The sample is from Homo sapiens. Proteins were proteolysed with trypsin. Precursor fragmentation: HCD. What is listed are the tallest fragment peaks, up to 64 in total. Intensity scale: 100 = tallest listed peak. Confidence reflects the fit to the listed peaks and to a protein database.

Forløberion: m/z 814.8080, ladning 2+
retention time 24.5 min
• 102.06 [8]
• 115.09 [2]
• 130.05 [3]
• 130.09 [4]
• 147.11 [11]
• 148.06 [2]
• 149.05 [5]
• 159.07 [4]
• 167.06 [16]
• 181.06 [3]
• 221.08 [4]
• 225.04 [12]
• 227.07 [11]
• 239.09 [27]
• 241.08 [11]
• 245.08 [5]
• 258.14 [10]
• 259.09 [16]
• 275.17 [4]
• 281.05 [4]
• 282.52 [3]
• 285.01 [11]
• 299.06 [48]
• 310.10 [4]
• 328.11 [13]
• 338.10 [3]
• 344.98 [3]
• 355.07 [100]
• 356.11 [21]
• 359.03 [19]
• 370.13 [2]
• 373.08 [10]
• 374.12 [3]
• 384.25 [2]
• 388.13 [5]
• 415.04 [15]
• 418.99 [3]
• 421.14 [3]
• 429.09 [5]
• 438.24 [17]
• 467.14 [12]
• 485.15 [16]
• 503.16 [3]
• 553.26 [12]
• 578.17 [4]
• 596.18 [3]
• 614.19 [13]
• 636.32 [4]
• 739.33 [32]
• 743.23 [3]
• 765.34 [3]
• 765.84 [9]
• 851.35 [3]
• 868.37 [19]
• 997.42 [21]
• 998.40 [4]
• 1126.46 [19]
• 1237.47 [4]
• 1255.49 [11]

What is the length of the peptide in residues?
It contains 13 residues.

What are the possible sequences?
EDEEEEEGEN(+0.98)YQK
Confidence: confident

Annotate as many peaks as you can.
m/z 102.06: a1
m/z 130.09: y1-NH3
m/z 147.11: y1
m/z 227.07: b2-H2O
m/z 245.08: b2
m/z 258.14: y2-NH3
m/z 275.17: y2
m/z 356.11: b3-H2O
m/z 370.13: internal EEE-H2O
m/z 374.12: b3
m/z 388.13: internal EEE
m/z 438.24: y3
m/z 485.15: b4-H2O
m/z 503.16: b4
m/z 553.26: y4
m/z 614.19: b5-H2O
m/z 739.33: y6
m/z 743.23: b6-H2O
m/z 851.35: y7-NH3
m/z 868.37: y7
m/z 997.42: y8
m/z 1126.46: y9
m/z 1237.47: y10-H2O
m/z 1255.49: y10

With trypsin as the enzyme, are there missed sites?
No, none.